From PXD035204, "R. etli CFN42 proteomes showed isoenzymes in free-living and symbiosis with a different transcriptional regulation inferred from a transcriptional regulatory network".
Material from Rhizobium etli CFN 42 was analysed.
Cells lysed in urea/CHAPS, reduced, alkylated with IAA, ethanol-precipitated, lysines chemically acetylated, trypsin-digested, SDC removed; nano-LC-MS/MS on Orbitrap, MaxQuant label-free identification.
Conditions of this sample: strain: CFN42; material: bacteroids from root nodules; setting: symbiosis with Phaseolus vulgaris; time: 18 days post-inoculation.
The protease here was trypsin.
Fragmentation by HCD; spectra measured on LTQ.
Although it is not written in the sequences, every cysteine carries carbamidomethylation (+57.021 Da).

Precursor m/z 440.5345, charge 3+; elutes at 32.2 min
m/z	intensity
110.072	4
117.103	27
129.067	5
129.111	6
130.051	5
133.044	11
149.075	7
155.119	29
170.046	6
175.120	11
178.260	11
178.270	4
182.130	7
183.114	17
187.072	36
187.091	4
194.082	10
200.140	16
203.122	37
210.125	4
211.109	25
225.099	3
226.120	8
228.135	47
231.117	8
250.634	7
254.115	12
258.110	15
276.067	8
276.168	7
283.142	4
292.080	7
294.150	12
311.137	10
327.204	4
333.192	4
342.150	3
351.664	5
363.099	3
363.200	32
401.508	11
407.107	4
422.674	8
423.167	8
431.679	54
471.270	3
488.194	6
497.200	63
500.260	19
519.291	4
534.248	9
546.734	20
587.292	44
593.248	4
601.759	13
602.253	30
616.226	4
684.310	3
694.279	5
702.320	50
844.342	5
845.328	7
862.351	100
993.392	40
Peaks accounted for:
175.12  y1
276.17  y2
363.20  y3
500.26  y4
250.63  y4^2
587.29  y5
294.15  y5^2
702.32  y6
351.66  y6^2
862.35  y7
431.68  y7^2
993.39  y8
497.20  y8^2
546.73  y9^2
228.14  b2
327.20  b3
684.31  y6-H2O
844.34  y7-H2O
845.33  y7-NH3
422.67  y7-H2O^2
423.17  y7-NH3^2
488.19  y8-H2O^2
601.76  y10-H2O^2
602.25  y10-NH3^2
210.13  b2-H2O
211.11  b2-NH3
200.14  a2
203.12  internal VM-CO
225.10  internal SH
231.12  internal VM
276.07  internal CD
292.08  internal MC
363.10  internal CDS
407.11  internal MCD
110.07  imm. H
133.04  imm. C(cam)
Call: VQVMCDSHSTR (99%)
Modifications: only the fixed ones | Elemental formula: C51H86N18O19S2 | Mass error: +4.4 ppm | Intensity explained: 73% | Backbone bonds with an ion: 9 of 10 | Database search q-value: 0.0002 | Source protein: Hypothetical conserved protein (RHE_PD00079, Q8KL08) | Location: 55-65 | Protein's organism: Rhizobium etli | Measured neutral mass: 1318.582 Da | Order taken from the database: V1-Q2